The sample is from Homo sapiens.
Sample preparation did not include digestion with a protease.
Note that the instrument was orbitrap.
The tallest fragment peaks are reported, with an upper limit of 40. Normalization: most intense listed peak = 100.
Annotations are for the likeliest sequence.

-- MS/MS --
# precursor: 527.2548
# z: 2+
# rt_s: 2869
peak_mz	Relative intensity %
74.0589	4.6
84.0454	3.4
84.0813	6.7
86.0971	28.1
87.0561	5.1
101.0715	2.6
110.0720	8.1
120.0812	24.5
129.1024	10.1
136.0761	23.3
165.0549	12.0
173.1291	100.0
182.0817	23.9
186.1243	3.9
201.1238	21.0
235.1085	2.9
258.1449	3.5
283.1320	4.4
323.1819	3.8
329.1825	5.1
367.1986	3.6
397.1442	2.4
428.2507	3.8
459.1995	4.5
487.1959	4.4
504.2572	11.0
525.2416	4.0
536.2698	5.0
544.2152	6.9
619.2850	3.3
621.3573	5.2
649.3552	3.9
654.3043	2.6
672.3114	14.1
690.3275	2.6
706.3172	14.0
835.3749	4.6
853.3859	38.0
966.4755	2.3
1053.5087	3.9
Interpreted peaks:
y1 +Y 182.0817
y3 +GK 367.1986
y4 +H 504.2572
y5 +D 619.2850
y6 +S 706.3172
y7 +F 853.3859
y8 +L 966.4755
b2 +SL 201.1238
y7-H2O 835.3749
a2 173.1291
parent 1053.5087
GK internal 186.1243
FS internal 235.1085
HGK internal 323.1819
FSDH internal 487.1959
immonium K-NH3 84.0813
immonium L/I 86.0971
immonium H 110.0720
immonium F 120.0812
immonium Y 136.0761
Peptide: SLFSDHGKY
Certainty: 99%
Modified residues: none | Molecular formula: C48H68N12O15 | Theoretical neutral mass: 1052.4927 Da | Explained intensity: 76% | From protein: Histamine N-methyltransferase (HNMT, P50135) | Residues: 7-15 | Observed mass: 1052.495 Da | Order taken from the database: G7-K8